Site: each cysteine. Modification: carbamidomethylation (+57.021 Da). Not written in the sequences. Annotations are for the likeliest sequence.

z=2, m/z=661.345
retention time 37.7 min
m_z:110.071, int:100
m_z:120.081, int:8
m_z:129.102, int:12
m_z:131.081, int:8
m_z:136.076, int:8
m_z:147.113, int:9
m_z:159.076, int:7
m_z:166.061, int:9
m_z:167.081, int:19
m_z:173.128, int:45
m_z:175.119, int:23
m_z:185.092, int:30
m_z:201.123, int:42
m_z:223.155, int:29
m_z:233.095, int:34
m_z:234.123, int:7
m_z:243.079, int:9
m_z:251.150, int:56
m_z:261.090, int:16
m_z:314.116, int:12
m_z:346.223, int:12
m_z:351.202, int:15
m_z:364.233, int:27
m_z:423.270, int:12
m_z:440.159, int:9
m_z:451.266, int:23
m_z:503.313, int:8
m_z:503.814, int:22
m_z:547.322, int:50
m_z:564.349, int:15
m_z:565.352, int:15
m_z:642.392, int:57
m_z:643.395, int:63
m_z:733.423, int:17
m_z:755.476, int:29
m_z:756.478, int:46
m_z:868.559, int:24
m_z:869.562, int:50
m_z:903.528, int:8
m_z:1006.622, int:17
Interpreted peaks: 120.081 immonium F, 129.102 y1-H2O, 147.113 y1, 233.095 a2, 243.079 b2-H2O, 261.090 b2, 314.116 b3-H2O, 351.202 y3, 547.322 y5, 733.423 y7, 903.528 y9
Rank 1: EMASGLSVPVGFK [0.99]
Modifications: none
Formula: C59H96N14O18S
Intensity explained: 19%
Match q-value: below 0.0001
Order not fixed by the main ion series: E1-M2, A3-S4, G5-L6, S7-V8, P9-V10, G11-F12
Probable co-eluting peptide: TVLHLIPSGILR, 2+, precursor 659.91. Ions: 175.119 y1, 201.123 b2, 451.266 b4, 564.349 b5, 642.392 y6, 755.476 y7, 868.559 y8

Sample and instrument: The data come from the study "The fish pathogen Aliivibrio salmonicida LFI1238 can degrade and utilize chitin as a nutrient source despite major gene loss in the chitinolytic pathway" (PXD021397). Sample: Aliivibrio salmonicida LFI1238. Recorded for this sample: strain: LFI1238; medium: minimal medium with 1% beta-chitin as sole carbon source; time: mid-exponential phase. Proteolytic enzyme: trypsin. Peptides were fragmented with HCD and the spectra were recorded on Q Exactive.